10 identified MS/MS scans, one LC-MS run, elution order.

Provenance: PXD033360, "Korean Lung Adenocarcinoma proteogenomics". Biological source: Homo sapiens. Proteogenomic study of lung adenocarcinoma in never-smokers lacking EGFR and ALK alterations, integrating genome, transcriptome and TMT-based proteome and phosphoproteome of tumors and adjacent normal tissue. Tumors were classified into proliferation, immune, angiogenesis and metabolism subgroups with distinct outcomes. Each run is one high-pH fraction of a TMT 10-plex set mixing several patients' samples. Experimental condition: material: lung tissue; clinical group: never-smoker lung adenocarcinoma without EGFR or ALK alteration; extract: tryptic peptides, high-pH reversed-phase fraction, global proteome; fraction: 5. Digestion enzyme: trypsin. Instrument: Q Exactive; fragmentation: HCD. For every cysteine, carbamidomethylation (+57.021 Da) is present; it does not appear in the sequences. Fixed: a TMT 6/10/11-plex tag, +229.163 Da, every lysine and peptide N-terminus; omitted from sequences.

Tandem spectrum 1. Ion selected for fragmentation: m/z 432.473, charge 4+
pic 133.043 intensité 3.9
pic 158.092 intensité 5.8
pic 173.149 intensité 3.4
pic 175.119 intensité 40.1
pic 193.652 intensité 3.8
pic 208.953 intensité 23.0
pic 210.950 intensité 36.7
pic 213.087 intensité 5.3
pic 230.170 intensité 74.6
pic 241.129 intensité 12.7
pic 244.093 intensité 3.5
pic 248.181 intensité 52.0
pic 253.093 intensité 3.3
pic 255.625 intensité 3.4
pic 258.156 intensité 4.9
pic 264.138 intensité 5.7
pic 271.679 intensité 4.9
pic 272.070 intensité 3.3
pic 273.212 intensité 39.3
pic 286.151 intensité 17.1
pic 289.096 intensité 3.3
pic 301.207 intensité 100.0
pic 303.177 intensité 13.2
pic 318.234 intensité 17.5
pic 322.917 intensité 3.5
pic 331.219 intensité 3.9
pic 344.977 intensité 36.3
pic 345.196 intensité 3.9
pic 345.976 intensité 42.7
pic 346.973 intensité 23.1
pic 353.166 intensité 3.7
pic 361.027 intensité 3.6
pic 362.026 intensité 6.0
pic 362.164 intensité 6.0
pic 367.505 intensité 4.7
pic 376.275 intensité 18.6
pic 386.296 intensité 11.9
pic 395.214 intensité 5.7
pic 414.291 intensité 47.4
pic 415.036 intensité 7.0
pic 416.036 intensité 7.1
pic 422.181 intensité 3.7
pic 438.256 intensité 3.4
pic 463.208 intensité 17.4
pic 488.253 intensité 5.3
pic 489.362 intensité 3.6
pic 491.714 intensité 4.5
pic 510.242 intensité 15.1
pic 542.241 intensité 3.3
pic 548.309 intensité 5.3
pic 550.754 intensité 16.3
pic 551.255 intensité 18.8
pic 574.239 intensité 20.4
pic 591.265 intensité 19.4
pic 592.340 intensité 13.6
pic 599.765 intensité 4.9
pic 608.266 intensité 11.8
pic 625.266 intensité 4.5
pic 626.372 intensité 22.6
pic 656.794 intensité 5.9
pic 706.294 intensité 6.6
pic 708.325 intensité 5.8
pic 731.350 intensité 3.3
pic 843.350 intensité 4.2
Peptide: AIPDTRHDQCQR as its M+1 isotope (confident)
Protein match: Polypeptide N-acetylgalactosaminyltransferase 2 (GALNT2, Q10471)
Matched peaks:
ion	m/z
immonium C(cam)	133.043
y(1)-NH3+	158.092
y(1)+	175.119
PD internal	213.087
tag ion	230.170
DQ internal	244.093
HD internal	253.093
TR internal	258.156
a(1)+	273.212
y(2)-NH3+	286.151
QC internal	289.096
b(1)+	301.207
y(2)+	303.177
y(8)+++	367.505
a(2)+	386.296
TRH internal	395.214
b(2)+	414.291
y(6)++	422.181
y(3)+	463.208
y(7)-NH3++	491.714
DTRH internal	510.242
y(8)-NH3++	542.241
y(8)++	550.754
y(8)++ isotope	551.255
y(4)-NH3+	574.239
y(4)+	591.265
y(9)++	608.266
b(4)+	626.372
y(10)++	656.794
y(5)+	706.294
y(6)+	843.350

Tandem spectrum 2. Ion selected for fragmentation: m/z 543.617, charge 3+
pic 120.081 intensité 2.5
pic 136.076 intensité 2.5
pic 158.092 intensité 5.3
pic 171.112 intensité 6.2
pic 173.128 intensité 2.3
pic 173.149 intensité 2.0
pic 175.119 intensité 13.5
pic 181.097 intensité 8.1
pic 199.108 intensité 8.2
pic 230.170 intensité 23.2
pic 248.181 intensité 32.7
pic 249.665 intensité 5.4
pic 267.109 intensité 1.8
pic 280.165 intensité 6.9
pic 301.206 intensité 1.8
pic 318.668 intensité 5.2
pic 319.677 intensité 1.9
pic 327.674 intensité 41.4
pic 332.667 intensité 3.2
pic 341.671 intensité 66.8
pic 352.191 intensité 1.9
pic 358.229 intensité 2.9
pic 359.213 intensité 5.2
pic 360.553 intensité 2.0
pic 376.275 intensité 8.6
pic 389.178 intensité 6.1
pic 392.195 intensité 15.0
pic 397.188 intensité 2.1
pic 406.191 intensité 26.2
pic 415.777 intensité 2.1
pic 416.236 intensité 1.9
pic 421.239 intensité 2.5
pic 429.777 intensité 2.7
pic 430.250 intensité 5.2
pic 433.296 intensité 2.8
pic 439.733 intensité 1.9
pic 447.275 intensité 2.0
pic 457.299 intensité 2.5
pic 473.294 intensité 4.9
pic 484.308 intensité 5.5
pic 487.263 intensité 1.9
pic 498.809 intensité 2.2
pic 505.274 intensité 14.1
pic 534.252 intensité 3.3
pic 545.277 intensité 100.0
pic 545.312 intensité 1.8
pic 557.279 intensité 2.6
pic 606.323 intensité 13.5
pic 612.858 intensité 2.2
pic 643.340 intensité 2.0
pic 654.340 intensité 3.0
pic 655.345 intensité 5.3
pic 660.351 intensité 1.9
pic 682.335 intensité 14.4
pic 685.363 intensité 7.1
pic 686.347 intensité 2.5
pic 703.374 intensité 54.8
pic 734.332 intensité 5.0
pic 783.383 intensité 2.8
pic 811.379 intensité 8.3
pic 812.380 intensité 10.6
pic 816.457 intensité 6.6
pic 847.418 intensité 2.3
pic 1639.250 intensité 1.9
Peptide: EADHEIPTVSGSR as its M+2 isotope (confident)
Protein match: Sodium- and chloride-dependent neutral and basic amino acid transporter B(0+) (SLC6A14, Q9UN76)
Matched peaks:
ion	m/z
y(1)-NH3+	158.092
PT-CO internal	171.112
y(1)+	175.119
PT-H2O internal	181.097
PT internal	199.108
tag ion	230.170
HE internal	267.109
b(4)-H2O++	332.667
b(4)++	341.671
y(7)++	352.191
b(1)+	359.213
y(4)-NH3+	389.178
b(5)-H2O++	397.188
b(5)++	406.191
b(2)+	430.250
y(5)-H2O+	487.263
y(5)+	505.274
b(3)+	545.277
y(6)+	606.323
a(4)+	654.340
a(4)+ isotope	655.345
b(4)+	682.335
y(7)-H2O+	685.363
y(7)-NH3+	686.347
y(7)+	703.374
a(5)+	783.383
b(5)+	811.379
b(5)+ isotope	812.380
y(8)+	816.457

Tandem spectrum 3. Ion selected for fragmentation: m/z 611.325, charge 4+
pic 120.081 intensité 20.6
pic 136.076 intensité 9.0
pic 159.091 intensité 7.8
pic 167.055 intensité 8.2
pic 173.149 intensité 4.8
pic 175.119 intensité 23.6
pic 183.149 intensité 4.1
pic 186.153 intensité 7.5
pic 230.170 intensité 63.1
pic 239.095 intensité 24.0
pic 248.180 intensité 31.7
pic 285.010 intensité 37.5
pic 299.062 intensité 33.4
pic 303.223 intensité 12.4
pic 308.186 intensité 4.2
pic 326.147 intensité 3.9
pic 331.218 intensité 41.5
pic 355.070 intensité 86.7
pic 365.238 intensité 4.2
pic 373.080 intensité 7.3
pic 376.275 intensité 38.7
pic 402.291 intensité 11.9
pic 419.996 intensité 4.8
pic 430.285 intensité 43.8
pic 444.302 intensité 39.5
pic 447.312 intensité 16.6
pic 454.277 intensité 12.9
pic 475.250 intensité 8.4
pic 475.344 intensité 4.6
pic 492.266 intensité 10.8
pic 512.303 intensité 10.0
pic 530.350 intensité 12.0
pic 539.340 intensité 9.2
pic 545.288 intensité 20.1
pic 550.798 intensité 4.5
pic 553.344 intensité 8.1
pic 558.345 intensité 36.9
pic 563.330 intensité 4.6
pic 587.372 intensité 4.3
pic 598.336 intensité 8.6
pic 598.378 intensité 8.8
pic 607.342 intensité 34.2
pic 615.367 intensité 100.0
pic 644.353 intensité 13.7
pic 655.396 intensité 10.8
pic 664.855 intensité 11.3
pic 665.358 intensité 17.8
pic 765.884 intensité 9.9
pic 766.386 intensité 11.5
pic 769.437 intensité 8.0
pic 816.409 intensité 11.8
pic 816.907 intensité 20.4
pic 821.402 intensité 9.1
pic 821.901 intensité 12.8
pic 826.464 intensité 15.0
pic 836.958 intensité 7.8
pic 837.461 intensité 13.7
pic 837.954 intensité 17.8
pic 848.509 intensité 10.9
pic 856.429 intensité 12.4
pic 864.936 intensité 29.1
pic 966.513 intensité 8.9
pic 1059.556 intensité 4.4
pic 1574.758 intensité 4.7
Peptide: TVQGPPTSDDIFEREYK as its M+2 isotope (confident)
Protein match: Ornithine aminotransferase, mitochondrial (OAT, P04181)
Matched peaks:
ion	m/z
immonium F	120.081
immonium Y	136.076
tag ion	230.170
a(1)+	303.223
b(1)+	331.218
y(1)+	376.275
a(2)+	402.291
b(2)+	430.285
a(3)+	530.350
y(2)+	539.340
y(6)++	550.798
b(3)+	558.345
a(4)+	587.372
b(4)-NH3+	598.336
y(7)++	607.342
b(4)+	615.367
y(8)++	664.855
y(8)++ isotope	665.358
y(10)++	765.884
y(10)++ isotope	766.386
y(11)++	816.409
y(11)++ isotope	816.907
y(12)-NH3++	856.429
y(12)++	864.936

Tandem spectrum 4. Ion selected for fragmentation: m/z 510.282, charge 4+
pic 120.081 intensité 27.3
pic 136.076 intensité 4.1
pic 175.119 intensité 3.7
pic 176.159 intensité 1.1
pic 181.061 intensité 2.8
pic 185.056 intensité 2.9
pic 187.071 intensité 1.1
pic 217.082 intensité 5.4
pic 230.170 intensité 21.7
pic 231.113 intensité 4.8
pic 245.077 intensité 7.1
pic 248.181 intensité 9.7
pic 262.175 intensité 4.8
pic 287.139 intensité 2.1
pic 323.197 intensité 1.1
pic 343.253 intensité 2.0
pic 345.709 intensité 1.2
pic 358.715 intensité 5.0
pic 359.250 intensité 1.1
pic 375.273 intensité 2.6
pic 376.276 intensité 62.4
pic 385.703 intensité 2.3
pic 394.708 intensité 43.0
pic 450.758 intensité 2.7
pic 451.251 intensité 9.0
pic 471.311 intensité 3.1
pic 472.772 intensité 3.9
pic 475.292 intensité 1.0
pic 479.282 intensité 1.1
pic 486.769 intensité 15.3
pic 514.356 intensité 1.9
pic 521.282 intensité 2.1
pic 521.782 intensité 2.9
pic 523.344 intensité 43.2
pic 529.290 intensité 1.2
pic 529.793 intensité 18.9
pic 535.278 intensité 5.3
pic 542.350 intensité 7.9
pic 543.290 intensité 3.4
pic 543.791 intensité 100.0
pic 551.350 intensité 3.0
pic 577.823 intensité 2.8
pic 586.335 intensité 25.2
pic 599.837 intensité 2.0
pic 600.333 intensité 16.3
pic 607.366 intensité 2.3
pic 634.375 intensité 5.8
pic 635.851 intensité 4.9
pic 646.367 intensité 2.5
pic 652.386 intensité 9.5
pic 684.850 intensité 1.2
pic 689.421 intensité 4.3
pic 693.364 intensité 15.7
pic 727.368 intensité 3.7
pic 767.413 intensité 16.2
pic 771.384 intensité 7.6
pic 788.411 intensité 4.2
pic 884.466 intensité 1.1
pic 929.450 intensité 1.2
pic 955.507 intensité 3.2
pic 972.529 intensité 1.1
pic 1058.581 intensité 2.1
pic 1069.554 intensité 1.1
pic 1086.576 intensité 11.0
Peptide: TGREDIANLADEFK as its M+1 isotope (confident)
Protein match: Aconitate hydratase, mitochondrial (ACO2, Q99798)
Matched peaks:
ion	m/z
immonium F	120.081
AD internal	187.071
ED-CO internal	217.082
tag ion	230.170
ED internal	245.077
y(2)++	262.175
y(1)-NH3+	359.250
y(1)+	376.276
b(5)-H2O++	385.703
b(5)++	394.708
b(6)++	451.251
b(7)++	486.769
y(2)+	523.344
b(8)-NH3++	535.278
b(8)++	543.791
b(9)++	600.333
y(3)-H2O+	634.375
b(10)++	635.851
y(3)+	652.386
b(11)-NH3++	684.850
b(11)++	693.364
y(4)+	767.413
b(5)-NH3+	771.384
b(5)+	788.411
b(6)-NH3+	884.466
b(7)-NH3+	955.507
b(7)+	972.529
a(8)+	1058.581
b(8)-NH3+	1069.554
b(8)+	1086.576

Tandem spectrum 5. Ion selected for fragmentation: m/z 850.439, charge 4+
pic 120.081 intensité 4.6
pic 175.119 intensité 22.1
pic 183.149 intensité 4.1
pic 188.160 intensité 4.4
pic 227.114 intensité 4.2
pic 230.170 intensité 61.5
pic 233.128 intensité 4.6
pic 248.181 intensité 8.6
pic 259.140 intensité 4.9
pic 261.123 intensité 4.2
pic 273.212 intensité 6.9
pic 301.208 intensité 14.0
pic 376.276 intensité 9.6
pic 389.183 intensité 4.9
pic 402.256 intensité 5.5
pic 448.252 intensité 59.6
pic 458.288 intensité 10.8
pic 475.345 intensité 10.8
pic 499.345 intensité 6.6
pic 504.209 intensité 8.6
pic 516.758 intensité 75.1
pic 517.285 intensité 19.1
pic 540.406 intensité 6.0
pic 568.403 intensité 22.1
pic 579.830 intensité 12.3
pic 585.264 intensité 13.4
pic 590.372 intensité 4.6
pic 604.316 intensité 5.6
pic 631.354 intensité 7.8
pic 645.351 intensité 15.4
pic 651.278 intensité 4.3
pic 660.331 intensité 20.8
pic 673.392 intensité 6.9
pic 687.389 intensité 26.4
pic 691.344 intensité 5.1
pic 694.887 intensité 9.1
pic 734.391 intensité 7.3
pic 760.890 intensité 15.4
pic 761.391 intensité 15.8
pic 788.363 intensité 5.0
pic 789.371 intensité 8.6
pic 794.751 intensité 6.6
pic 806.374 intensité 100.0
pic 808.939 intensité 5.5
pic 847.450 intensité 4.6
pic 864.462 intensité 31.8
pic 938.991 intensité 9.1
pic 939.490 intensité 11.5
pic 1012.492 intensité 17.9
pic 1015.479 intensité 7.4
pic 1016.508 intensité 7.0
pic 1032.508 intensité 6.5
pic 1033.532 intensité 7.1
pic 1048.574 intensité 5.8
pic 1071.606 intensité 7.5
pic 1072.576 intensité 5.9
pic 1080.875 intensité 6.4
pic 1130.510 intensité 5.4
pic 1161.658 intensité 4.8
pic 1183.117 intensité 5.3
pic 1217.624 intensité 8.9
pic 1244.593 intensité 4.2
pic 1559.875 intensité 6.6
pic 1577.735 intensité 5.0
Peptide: ATDSSDPLKPYQDFIIDSREPDATTR as its M+2 isotope (confident)
Protein match: CCA tRNA nucleotidyltransferase 1, mitochondrial (TRNT1, Q96Q11)
Matched peaks:
ion	m/z
immonium F	120.081
y(1)+	175.119
tag ion	230.170
PY-CO internal	233.128
y(2)-NH3+	259.140
PY internal	261.123
a(1)+	273.212
b(1)+	301.208
PYQ internal	389.183
b(2)+	402.256
y(4)+	448.252
PYQD internal	504.209
y(9)++	516.758
b(3)+	517.285
PLK internal	568.403
b(4)+	604.316
PYQDF internal	651.278
y(6)+	660.331
b(9)++	687.389
b(5)+	691.344
y(13)++	760.890
y(13)++ isotope	761.391
b(6)-H2O+	788.363
y(7)+	789.371
b(6)+	806.374
b(11)-NH3++	808.939
y(20)+++	864.462
b(13)++	938.991
b(13)++ isotope	939.490
y(17)++	1012.492
y(9)-NH3+	1015.479
b(8)+	1016.508
y(9)+	1032.508
y(10)-NH3+	1130.510
b(17)++	1183.117
b(18)-H2O++	1217.624

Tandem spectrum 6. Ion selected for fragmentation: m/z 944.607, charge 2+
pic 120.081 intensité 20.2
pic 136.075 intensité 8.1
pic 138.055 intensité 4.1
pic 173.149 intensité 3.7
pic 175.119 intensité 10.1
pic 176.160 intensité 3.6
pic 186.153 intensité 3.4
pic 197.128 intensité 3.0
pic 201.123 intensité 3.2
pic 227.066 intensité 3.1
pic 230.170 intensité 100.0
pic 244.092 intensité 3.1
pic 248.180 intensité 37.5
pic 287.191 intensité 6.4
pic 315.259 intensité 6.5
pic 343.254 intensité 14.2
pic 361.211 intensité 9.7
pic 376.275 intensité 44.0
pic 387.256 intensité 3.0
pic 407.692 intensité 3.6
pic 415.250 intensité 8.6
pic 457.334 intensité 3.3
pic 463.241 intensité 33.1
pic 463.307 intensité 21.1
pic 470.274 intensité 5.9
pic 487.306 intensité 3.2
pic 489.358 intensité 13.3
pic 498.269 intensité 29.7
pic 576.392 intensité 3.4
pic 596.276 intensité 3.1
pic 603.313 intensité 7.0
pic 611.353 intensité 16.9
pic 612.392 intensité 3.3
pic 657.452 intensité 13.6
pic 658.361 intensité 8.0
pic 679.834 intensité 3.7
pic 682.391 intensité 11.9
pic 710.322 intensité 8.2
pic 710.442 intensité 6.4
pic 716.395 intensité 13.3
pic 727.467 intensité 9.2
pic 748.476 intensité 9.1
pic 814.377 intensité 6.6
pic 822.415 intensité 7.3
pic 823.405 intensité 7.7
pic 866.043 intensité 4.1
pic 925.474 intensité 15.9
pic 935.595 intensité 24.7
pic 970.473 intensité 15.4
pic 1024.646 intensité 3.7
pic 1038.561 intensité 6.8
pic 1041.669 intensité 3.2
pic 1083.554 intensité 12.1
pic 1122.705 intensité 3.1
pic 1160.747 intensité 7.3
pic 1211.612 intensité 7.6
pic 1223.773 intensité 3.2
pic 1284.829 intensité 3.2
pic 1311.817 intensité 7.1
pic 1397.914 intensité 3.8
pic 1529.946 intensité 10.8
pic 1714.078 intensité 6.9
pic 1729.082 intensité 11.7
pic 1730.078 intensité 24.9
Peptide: IRVESLLVTAISK as its M+1 isotope (confident)
Protein match: ATP-dependent RNA helicase DHX15 (DHX15, O43143)
Matched peaks:
ion	m/z
tag ion	230.170
a(1)+	315.259
b(1)+	343.254
y(1)+	376.275
y(2)+	463.307
y(3)+	576.392
b(4)-NH3+	710.442
b(4)+	727.467
y(5)+	748.476
p-NH3++	935.595
b(8)-NH3+	1122.705
y(9)+	1160.747
b(10)+	1311.817

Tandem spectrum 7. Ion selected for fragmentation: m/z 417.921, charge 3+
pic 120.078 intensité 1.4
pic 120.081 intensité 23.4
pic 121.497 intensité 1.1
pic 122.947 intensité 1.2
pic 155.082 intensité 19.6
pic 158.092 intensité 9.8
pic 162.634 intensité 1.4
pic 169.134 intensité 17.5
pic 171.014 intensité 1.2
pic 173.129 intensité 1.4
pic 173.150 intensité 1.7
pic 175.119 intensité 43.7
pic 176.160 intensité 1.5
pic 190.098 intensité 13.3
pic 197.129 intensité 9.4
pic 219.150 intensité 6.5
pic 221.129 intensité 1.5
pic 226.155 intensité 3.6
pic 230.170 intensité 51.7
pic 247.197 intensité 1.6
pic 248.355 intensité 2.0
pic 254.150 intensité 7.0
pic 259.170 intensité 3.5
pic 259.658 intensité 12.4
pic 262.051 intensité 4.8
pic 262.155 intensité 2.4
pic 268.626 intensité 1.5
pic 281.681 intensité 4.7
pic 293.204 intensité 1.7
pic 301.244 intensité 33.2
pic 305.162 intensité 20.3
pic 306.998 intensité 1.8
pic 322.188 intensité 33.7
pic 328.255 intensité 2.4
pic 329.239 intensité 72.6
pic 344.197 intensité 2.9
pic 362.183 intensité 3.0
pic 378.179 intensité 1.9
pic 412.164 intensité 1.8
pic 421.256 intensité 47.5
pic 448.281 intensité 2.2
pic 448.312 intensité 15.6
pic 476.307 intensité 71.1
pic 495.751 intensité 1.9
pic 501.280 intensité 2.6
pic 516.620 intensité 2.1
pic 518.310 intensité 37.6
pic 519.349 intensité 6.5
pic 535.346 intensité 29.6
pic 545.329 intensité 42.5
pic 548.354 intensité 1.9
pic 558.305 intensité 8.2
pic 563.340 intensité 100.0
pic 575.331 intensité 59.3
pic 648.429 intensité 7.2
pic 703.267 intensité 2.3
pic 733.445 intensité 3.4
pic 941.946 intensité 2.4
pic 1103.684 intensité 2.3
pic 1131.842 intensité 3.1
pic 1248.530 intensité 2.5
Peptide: VFSIGPVFR as its M+1 isotope (confident)
Protein match: Aspartate--tRNA ligase, cytoplasmic (DARS1, P14868)
Matched peaks:
ion	m/z
immonium F	120.081
GP internal	155.082
y(1)-NH3+	158.092
PV-CO internal	169.134
y(1)+	175.119
PV internal	197.129
tag ion	230.170
GPV internal	254.150
y(4)++	259.658
a(1)+	301.244
y(2)-NH3+	305.162
y(2)+	322.188
b(1)+	329.239
PVF internal	344.197
y(3)+	421.256
a(2)+	448.312
b(2)+	476.307
y(4)-NH3+	501.280
y(4)+	518.310
a(3)+	535.346
b(3)-H2O+	545.329
y(5)-NH3+	558.305
b(3)+	563.340
y(5)+	575.331
b(5)+	733.445

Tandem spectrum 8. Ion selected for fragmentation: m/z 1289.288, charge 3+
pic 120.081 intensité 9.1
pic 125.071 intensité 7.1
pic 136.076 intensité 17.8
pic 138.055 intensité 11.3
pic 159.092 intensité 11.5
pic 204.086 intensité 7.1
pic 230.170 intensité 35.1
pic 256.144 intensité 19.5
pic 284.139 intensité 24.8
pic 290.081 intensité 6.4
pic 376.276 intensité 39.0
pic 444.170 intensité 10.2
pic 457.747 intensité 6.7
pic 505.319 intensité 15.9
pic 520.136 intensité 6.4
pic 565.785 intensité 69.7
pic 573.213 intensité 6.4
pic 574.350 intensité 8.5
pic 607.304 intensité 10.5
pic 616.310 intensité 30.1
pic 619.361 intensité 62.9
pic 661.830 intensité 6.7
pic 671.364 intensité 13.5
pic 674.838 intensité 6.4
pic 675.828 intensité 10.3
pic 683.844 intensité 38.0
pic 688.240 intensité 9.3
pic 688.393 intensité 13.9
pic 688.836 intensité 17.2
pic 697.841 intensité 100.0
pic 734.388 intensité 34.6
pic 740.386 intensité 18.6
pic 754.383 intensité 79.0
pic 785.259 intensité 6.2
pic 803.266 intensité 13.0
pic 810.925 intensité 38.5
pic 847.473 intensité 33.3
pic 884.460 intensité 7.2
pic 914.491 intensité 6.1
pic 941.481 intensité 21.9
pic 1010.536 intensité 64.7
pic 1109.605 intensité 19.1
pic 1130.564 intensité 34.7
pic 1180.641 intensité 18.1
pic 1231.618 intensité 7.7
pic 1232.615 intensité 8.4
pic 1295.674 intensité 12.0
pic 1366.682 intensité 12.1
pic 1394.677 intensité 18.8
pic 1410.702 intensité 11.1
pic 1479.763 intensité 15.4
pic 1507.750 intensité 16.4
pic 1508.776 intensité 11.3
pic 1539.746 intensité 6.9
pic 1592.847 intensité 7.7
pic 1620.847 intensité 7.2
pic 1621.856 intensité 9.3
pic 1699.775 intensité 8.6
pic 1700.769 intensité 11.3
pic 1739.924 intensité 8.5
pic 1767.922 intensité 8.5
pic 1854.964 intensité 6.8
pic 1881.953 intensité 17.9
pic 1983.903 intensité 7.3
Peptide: TSRNPETDTYILFNPWCEDDAVYLDNEK as its M+2 isotope (confident)
Protein match: Coagulation factor XIII A chain (F13A1, P00488)
Matched peaks:
ion	m/z
immonium F	120.081
immonium Y	136.076
immonium W	159.092
tag ion	230.170
PW-CO internal	256.144
PW internal	284.139
CE internal	290.081
y(1)+	376.276
PWC internal	444.170
b(6)++	457.747
y(2)+	505.319
CEDD internal	520.136
b(8)++	565.785
PWCE internal	573.213
b(3)+	574.350
b(9)-H2O++	607.304
b(9)++	616.310
y(3)+	619.361
b(4)-NH3+	671.364
PWCED internal	688.240
b(4)+	688.393
b(10)-H2O++	688.836
b(10)++	697.841
y(4)+	734.388
b(11)++	754.383
PWCEDD internal	803.266
b(12)++	810.925
y(5)+	847.473
b(13)++	884.460
b(6)+	914.491
b(14)++	941.481
y(6)+	1010.536
y(7)+	1109.605
b(8)+	1130.564
y(8)+	1180.641
b(9)+	1231.618
b(9)+ isotope	1232.615
y(9)+	1295.674
a(10)+	1366.682
b(10)+	1394.677
y(10)+	1410.702
a(11)+	1479.763
b(11)+	1507.750
y(11)+	1539.746
a(12)+	1592.847
b(12)+	1620.847
b(12)+ isotope	1621.856
y(12)+	1699.775
y(12)+ isotope	1700.769
a(13)+	1739.924
b(13)+	1767.922
b(14)+	1881.953

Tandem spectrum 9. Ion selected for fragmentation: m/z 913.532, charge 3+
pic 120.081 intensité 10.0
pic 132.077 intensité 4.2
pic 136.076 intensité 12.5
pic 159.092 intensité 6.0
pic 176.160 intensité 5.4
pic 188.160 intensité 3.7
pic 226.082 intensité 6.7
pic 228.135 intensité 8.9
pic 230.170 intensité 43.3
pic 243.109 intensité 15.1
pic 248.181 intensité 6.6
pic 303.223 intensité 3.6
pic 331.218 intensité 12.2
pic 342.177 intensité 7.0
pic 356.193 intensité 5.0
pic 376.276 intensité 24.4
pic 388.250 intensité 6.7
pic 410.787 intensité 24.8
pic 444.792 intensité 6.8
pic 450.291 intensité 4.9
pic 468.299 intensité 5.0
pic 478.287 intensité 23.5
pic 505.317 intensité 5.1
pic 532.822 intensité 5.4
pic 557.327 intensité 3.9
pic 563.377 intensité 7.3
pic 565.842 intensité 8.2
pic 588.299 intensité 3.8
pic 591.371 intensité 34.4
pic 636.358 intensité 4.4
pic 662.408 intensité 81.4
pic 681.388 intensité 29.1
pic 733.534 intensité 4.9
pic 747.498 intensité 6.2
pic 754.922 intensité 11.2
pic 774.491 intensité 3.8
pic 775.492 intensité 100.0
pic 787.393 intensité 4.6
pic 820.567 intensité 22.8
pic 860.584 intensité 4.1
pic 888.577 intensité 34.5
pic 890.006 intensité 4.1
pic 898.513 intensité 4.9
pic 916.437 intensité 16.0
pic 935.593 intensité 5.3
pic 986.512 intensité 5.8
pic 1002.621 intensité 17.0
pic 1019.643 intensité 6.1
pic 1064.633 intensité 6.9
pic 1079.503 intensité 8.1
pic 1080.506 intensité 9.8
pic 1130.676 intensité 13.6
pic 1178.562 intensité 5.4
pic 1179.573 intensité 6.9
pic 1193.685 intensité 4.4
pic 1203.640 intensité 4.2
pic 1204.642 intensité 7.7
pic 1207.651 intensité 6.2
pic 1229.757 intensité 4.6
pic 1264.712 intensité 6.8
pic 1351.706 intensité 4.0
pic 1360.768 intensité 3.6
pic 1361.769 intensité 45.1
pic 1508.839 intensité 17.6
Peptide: TFLALINQVFPAEEDSKK as its M+1 isotope (confident)
Protein match: Unconventional myosin-VI (MYO6, Q9UM54)
Matched peaks:
ion	m/z
immonium F	120.081
IN internal	228.135
tag ion	230.170
NQ internal	243.109
a(1)+	303.223
b(1)+	331.218
NQV internal	342.177
INQ internal	356.193
y(1)+	376.276
y(3)++	410.787
a(2)+	450.291
y(4)++	468.299
b(2)+	478.287
y(5)++	532.822
a(3)+	563.377
b(3)+	591.371
b(4)+	662.408
y(8)++	681.388
y(2)+	733.534
a(5)+	747.498
y(9)++	754.922
b(5)+	775.492
y(3)+	820.567
a(6)+	860.584
b(6)+	888.577
y(4)+	935.593
b(7)+	1002.621
y(5)+	1064.633
b(8)+	1130.676
y(6)+	1193.685
b(9)+	1229.757
y(7)+	1264.712
y(8)+	1361.769
y(9)+	1508.839

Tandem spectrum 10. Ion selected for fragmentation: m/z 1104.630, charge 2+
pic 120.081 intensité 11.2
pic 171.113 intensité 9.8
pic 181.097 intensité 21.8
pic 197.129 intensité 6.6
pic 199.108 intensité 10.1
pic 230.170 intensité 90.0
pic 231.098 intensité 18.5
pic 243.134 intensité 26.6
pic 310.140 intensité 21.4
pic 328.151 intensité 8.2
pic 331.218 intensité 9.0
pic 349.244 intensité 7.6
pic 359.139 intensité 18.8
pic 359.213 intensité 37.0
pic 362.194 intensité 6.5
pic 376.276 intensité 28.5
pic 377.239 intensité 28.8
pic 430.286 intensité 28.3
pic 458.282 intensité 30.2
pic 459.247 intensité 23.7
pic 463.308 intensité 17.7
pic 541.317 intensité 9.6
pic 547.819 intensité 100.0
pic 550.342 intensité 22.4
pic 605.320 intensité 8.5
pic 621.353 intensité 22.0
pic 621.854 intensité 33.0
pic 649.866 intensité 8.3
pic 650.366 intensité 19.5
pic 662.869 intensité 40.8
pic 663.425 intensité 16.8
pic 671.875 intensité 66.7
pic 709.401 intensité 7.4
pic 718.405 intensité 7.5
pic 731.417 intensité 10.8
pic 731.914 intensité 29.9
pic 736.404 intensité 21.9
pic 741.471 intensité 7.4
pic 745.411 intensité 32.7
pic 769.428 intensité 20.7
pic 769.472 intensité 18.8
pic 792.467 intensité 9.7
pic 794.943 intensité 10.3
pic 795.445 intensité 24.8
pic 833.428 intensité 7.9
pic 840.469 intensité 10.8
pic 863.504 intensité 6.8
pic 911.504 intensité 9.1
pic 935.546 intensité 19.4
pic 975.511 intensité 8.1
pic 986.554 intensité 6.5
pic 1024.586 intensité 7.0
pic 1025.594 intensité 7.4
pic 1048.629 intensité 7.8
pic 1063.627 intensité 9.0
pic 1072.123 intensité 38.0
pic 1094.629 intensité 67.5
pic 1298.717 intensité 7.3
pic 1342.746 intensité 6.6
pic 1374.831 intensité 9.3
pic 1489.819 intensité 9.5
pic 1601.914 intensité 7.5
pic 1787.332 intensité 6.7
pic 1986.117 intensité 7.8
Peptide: EVM(ox)LDAALALAAEISSK as its M+2 isotope (confident)
Protein match: Delta(3,5)-Delta(2,4)-dienoyl-CoA isomerase, mitochondrial (ECH1, Q13011)
Matched peaks:
ion	m/z
tag ion	230.170
a(1)+	331.218
b(1)+	359.213
y(1)+	376.276
a(2)+	430.286
b(2)+	458.282
y(2)+	463.308
b(3)-CH4SO+	541.317
y(3)+	550.342
b(3)+	605.320
y(4)+	663.425
b(4)+	718.405
b(5)-CH4SO+	769.428
y(5)+	792.467
b(5)+	833.428
b(6)-CH4SO+	840.469
y(6)+	863.504
b(7)-CH4SO+	911.504
b(7)+	975.511
b(8)-CH4SO+	1024.586
b(8)-CH4SO+ isotope	1025.594
p-H2O++	1094.629